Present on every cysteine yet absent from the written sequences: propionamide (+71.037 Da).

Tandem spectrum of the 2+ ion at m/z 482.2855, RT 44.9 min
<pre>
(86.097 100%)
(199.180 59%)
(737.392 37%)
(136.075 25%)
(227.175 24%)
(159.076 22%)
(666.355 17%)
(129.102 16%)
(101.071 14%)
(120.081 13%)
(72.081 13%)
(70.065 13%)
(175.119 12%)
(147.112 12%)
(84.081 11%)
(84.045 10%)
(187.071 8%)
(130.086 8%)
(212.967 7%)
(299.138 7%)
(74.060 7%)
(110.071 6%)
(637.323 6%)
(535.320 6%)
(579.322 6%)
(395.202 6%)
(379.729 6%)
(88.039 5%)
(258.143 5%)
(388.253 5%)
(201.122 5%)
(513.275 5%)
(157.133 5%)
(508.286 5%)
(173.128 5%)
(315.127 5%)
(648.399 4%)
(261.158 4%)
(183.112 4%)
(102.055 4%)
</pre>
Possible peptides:
  LLASALGYR (very high)
Modified residues: none; Formula: C44H74N12O12; Calculated monoisotopic mass: 962.5549 Da; Bonds covered: 6 of 8; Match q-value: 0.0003; Protein: DIS3-like exonuclease 2 (DIS3L2, E1B7R0)
Interpreted peaks:
Imm-L/I	86.097
Imm-Y	136.075
internal-AS	159.076
y1	175.119
a2	199.180
b2	227.175
y3	395.202
y4	508.286
y5	579.322
y6	666.355
y7	737.392

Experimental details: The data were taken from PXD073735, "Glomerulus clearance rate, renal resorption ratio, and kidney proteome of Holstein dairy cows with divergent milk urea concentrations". Source species: Bos taurus. Recorded for this sample: strain: German Holstein; material: kidney cortex and medulla; medium: total mixed ration, 15% crude protein. Digestion was done with trypsin. The mass spectrometer was Q Exactive HF.